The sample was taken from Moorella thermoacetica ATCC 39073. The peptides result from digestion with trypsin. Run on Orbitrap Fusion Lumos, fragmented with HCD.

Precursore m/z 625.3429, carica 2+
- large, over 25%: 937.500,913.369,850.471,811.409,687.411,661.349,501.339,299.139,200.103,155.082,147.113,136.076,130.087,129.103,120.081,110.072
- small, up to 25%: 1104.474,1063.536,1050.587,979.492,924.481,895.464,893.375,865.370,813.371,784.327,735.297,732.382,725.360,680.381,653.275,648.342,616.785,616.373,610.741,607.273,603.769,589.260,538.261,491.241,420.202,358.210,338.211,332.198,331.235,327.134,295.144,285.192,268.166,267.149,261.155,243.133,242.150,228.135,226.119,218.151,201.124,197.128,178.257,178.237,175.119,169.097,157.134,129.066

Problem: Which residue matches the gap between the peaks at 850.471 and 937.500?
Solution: Gap: 87.029 | Match: serine (S) | Residue mass: 87.032

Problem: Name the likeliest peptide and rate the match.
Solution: AGALSYADGLLAK, confident

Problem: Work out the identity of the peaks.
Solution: b2 at 129.066, y1-18 at 129.103, y1-17 at 130.087, imm. Y at 136.076, y1 at 147.113, b3 at 200.103, y2-17 at 201.124, y2 at 218.151, int. GAL at 242.150, y3 at 331.235, y5 at 501.339, y6 at 616.373, y7 at 687.411, y8 at 850.471, y9 at 937.500, y10 at 1050.587

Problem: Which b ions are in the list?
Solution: b2 and b3.

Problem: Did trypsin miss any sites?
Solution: Missed sites: 0.

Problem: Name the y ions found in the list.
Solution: y1, y2, y3, y5, y6, y7, y8, y9 and y10.

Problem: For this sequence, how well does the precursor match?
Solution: Error in ppm: -0.1 (calculated m/z 625.3430).